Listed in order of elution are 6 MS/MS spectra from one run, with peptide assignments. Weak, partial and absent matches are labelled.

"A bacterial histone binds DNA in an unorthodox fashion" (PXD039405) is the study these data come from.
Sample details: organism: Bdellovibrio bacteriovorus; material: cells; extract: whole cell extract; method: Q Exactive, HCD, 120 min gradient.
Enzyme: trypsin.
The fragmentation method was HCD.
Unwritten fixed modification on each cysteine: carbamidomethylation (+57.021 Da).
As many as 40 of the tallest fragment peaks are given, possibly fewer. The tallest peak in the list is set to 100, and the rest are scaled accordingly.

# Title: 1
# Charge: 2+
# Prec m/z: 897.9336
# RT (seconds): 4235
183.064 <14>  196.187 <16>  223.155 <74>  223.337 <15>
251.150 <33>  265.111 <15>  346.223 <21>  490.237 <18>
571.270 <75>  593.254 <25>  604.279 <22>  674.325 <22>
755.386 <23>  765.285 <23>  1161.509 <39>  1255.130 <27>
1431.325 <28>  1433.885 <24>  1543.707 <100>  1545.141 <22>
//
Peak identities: y5+ (674.325); y13+ (1543.707); b2+ +HI (251.150); b3-H2O+ (346.223); a2+ (223.155)
Possible peptides:
- HILENQAAQDEWSPR at M+1 (about even, 60%)
- something unlisted (about even, 40%)

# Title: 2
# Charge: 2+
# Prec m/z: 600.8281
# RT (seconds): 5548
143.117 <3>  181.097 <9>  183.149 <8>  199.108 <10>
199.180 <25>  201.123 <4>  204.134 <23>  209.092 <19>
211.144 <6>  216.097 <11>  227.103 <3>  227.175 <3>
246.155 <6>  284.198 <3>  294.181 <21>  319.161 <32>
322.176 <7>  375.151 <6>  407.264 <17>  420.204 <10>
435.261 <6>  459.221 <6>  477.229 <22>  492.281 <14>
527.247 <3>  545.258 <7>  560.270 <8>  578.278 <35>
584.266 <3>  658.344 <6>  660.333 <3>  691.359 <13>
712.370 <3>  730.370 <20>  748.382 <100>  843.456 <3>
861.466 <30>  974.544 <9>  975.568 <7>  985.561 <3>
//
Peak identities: y2+ +GK (204.134); y3+ +N[Deamidated] (319.161); y4+ +T (420.204); y5+ +G (477.229); y6+ +T (578.278); y7+ +L (691.359); y8+ +G (748.382); y9+ +I (861.466); y10+ +I (974.544); b2+ +EP (227.103); y5-H2O+ (459.221); y6-H2O+ (560.270); y8-H2O+ (730.370); y9-H2O+ (843.456); b2-H2O+ (209.092); b3-H2O+ (322.176); b4-H2O+ (435.261); b5-H2O+ (492.281); a2+ (199.108); internal PI-CO (183.149); internal II-CO (199.180); internal PI (211.144); internal II (227.175); internal IIG (284.198); internal TGTN[Deamidated] (375.151)
Possible peptides:
- EPIIGLTGTN[Deamidated]GK (almost certain, 99%)
PTMs: deamidation on N10; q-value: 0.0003

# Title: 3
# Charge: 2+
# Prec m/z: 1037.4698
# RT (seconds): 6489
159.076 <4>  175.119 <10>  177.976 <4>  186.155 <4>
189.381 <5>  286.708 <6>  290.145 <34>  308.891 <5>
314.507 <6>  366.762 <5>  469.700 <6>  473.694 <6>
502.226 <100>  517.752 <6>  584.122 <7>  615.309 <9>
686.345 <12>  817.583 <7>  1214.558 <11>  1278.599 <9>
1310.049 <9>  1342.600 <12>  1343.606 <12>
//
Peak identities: y1+ +R (175.119); y2+ +D (290.145); y4+ +PD (502.226); y5+ +I (615.309); y6+ +A (686.345); y10+ (1214.558); y12+ +GA (1342.600); b2+ +SA (159.076); y12+ 13C (1343.606)
Possible peptides:
- SAGATSQQGASFFM[Oxidation]AIPDDR at M+1 (highly likely, 90%)
PTMs: oxidation on M14; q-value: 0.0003

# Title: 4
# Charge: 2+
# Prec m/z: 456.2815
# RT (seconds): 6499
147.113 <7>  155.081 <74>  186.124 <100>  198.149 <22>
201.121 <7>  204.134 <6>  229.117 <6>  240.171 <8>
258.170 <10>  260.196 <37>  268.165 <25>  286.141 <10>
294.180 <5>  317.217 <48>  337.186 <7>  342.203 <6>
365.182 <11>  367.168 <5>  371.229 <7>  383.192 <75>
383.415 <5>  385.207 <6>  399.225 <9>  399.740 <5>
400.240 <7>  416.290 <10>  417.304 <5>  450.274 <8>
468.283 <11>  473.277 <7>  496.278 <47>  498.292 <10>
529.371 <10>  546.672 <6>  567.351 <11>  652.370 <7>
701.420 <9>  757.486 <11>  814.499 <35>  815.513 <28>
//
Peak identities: y2+ +KI (260.196); y3+ +G (317.217); y4+ +V (416.290); y5+ +L (529.371); y7+ +LD (757.486); y8+ +G (814.499); b2+ +PG (155.081); b3+ +L (268.165); b4+ +D (383.192); b5+ +L (496.278); b7+ +VG (652.370); b4-H2O+ (365.182); a3+ (240.171); a5+ (468.283); internal GK (186.124); internal LD-CO (201.121); internal LD (229.117); internal GLD (286.141); internal LDL (342.203); internal DLVG (385.207); internal GLDL (399.225)
Possible peptides:
- PGLDLVGKI (almost certain, 99%)
PTMs: none; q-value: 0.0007

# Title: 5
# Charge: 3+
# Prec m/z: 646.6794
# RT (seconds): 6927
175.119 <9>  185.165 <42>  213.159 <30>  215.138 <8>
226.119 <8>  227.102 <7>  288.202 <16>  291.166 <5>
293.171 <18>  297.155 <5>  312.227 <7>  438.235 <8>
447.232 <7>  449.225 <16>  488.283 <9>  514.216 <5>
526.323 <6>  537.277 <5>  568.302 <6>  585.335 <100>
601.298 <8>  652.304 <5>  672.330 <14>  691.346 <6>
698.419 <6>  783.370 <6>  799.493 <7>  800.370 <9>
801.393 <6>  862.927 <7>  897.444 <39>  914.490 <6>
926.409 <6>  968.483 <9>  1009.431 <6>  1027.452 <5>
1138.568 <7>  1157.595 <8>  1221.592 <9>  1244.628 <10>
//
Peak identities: y1+ +R (175.119); y2+ +I (288.202); y4+ +AE (488.283); y5+ +P (585.335); y5++ (293.171); y6+ +L (698.419); y8+ +DT (914.490); y10+ +GW (1157.595); y11+ +S (1244.628); y12++ +H (691.346); y15++ +TLE (862.927); b2+ +VL (213.159); b11-H2O+ (1221.592); a2+ (185.165); internal LT (215.138)
Possible peptides:
- VLTLEHSGWDTLPAEIR at M+1 (almost certain, 99%)
PTMs: none; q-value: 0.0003

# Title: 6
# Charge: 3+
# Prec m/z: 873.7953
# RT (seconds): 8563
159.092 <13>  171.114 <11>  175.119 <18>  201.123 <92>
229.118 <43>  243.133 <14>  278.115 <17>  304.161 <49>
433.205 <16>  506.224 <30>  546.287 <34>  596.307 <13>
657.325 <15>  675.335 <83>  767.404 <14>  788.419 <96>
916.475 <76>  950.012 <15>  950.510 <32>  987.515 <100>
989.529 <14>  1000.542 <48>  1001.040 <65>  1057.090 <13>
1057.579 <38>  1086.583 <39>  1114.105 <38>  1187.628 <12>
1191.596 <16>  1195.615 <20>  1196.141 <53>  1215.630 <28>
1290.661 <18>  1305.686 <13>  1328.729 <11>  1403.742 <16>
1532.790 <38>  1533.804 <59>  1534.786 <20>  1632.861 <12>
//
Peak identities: y1+ +R (175.119); y2+ +E (304.161); y3+ +E (433.205); y4+ +I (546.287); y5+ +E (675.335); y6+ +L (788.419); y7+ +Q (916.475); y8+ +A (987.515); y9+ +V (1086.583); y10+ +E (1215.630); y11+ +L (1328.729); y16++ (950.012); y17++ +T (1000.542); y18++ +L (1057.090); y19++ +N (1114.105); y20++ +Y (1195.615); b2+ +DI (229.118); b4+ +YN (506.224); b10+ (1191.596); b10++ (596.307); b11+ +V (1290.661); b12+ +L (1403.742); b13+ +E (1532.790); y5-H2O+ (657.325); a2+ (201.123); internal VA (171.114); internal LE (243.133); internal YN (278.115); y16++ 13C (950.510); y17++ 13C (1001.040); b13+ 13C (1533.804)
Possible peptides:
- DIYNLTSLRDVLEVAQLEIEER at M+1 (almost certain, 99%)
PTMs: none; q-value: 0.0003